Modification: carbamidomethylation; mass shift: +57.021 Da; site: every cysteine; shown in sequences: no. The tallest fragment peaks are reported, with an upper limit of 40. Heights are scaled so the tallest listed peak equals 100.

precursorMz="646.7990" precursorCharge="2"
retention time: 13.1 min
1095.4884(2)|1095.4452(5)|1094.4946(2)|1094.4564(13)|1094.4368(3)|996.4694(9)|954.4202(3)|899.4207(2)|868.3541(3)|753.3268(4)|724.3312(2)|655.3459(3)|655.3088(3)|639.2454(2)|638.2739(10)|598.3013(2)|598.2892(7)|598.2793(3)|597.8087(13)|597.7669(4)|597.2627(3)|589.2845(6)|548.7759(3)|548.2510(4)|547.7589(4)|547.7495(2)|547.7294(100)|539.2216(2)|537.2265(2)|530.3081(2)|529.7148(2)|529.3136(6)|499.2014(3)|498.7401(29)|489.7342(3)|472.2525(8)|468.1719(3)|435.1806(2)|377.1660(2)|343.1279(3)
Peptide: VVPEDGS(ph)PEKR
ID confidence: 0.99
Competing matches: none
Chemical formula: C51H86N15O22P
Theoretical neutral mass: 1291.5809 Da
Precursor mass error: +1.9 ppm
Share of listed intensity explained: 69%
Bond coverage: 6 of 10
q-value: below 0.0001
Protein match: A-kinase anchor protein 17A (AKAP17A, Q02040)
Species: Homo sapiens
Measured neutral mass: 1291.583 Da
Order not fixed by the main ion series: G6-S7, P8-R11
Peak annotations: y4 529.3136 | y6 753.3268 | y6²⁺ 377.1660 | y7 868.3541 | y8²⁺ 499.2014 | y9 1094.4564 | y9²⁺ 547.7294 | y10²⁺ 597.2627 | y6-H3PO4 655.3459 | y8-H3PO4 899.4207 | y9-H3PO4 996.4694 | y9-H3PO4²⁺ 498.7401 | y9-NH3²⁺ 539.2216 | prec-H3PO4²⁺ 597.8087 | y10²⁺ M+1 597.7669

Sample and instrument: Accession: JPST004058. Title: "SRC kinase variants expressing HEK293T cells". The sample was sourced from Homo sapiens. Sample conditions: strain: HEK293T; material: cell lysate; extract: TiO2 phosphopeptide enrichment. Protease: trypsin.